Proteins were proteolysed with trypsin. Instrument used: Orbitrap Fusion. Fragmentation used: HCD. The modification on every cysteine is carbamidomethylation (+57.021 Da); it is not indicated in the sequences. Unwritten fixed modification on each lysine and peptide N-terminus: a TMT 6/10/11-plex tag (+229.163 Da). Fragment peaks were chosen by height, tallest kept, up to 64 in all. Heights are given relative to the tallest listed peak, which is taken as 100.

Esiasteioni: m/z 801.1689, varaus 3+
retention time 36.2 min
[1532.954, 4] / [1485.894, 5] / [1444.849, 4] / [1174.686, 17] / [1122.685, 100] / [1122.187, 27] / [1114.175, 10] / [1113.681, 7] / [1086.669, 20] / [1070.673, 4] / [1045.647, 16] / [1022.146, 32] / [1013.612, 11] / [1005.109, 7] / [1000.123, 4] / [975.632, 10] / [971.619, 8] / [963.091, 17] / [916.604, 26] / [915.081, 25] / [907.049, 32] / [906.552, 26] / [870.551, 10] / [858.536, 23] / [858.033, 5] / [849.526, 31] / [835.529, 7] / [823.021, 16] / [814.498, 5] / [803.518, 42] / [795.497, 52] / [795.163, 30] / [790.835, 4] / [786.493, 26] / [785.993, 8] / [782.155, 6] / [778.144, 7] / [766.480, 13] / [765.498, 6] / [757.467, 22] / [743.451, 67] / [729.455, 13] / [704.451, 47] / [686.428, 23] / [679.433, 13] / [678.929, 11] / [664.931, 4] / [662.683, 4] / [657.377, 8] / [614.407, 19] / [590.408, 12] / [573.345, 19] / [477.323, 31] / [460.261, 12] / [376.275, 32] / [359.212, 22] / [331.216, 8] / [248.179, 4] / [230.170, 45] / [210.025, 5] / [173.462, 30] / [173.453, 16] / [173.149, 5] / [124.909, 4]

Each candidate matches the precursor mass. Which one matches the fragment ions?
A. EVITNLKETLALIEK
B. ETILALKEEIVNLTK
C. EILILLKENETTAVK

B, ETILALKEEIVNLTK.

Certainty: confident, 99%
Matched peaks:
230.17,intact tag
331.22,a1
359.21,b1
376.28,y1
460.26,b2
477.32,y2
573.35,b3
590.41,y3
614.41,b7(2+)
678.93,b8(2+)
679.43,b8(2+) iso1
686.43,b4
704.45,y4
743.45,b9(2+)
757.47,b5
766.48,y9(2+)
786.49,y5-17
795.16,parent-18(3+)
795.50,parent-17(3+)
803.52,y5
814.50,y10-17(2+)
823.02,y10(2+)
849.53,b11(2+)
858.54,y11(2+)
870.55,b6
906.55,b12(2+)
907.05,b12(2+) iso1
915.08,y12(2+)
916.60,y6
963.09,b13(2+)
971.62,y13(2+)
1005.11,b14-17(2+)
1013.61,b14(2+)
1022.15,y14(2+)
1045.65,y7
1174.69,y8
1485.89,b9